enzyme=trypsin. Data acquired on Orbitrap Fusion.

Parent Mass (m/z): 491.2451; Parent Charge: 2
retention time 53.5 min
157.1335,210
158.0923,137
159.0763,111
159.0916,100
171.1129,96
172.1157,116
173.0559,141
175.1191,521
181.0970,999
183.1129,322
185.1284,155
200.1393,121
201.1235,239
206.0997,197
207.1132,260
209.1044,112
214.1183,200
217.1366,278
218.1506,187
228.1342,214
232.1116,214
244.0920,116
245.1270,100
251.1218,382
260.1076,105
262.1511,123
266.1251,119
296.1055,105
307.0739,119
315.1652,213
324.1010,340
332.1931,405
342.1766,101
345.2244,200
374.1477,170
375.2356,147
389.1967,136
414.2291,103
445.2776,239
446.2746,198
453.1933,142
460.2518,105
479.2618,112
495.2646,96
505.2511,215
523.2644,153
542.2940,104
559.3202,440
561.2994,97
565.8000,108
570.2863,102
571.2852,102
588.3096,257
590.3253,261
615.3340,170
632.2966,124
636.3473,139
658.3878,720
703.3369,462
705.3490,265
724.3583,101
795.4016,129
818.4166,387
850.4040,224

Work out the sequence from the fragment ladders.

The precursor ion (m/z 491.2451, charge 2+) has a neutral mass of 980.476 Da.

y series (read from the C-terminus; start 19.018, water plus a proton):
y2 218.1506: +199.1328 = maybe A + K; order not shown
y3 332.1931: +114.0425 = N
y4 445.2776: +113.0845 = L/I
y5 559.3202: +114.0426 = N
y6 658.3878: +99.0676 = V
y7 818.4166: +160.0288 = C(+57.02)
What remains between the final y ion and the whole peptide (MH+)? 163.07 = Y

What the steps support is YC[Carbamidomethyl]VNLN[199.1328]; they leave the rest open. Any L could be I.

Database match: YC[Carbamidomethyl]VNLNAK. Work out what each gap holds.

199.1328 = AK (calculated 199.132)
Calculated mass 980.475 Da; observed 980.476 Da.

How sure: very high
Fragment annotation: {"y2-H2O": 200.1393, "y2-NH3": 201.1235, "y2": 218.1506, "a2": 296.1055, "y3-NH3": 315.1652, "b2": 324.1010, "y3": 332.1931, "internal NLN": 342.1766, "internal C[Carbamidomethyl]VN": 374.1477, "y4": 445.2776, "y5-NH3": 542.2940, "y5": 559.3202, "y6": 658.3878, "y7": 818.4166}